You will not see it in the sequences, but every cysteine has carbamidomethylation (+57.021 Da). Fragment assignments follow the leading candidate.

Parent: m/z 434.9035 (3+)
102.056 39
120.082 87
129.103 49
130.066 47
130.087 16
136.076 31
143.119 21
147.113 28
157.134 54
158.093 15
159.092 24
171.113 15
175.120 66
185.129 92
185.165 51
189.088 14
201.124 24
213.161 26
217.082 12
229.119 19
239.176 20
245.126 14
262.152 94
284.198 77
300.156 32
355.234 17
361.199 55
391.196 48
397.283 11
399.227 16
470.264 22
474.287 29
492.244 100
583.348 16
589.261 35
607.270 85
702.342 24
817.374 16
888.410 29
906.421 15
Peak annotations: E immonium 102.06; internal-AV-CO 143.12; a2 157.13; y1-NH3 158.09; internal-AV 171.11; y1 175.12; b2 185.13; internal-VI-CO 185.17; internal-DT-CO 189.09; internal-DL-CO 201.12; internal-VI 213.16; internal-DT 217.08; internal-DL 229.12; y2-NH3 245.13; y2 262.15; b3 284.20; internal-IAD 300.16; internal-AVIA 355.23; y3 391.20; b4 397.28; internal-VIAD 399.23; y4 492.24; b6 583.35; y5-H2O 589.26; y5 607.27; y6-H2O 702.34; y7-H2O 817.37; y8-H2O 888.41; y8 906.42
Candidate peptides:
1) IAVIADLDTESR [0.99]
Modified residues: none | Formula: C55H95N15O21 | Calculated monoisotopic mass: 1301.6827 Da | Precursor error: +4.6 ppm | Species: Homo sapiens | Observed mass: 1301.689 Da

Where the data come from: organism=Homo sapiens. Recorded for this sample: material: colorectal tissue, microdissected cells (FFPE); clinical group: adenoma. Cleaved with trypsin. The fragmentation method was HCD.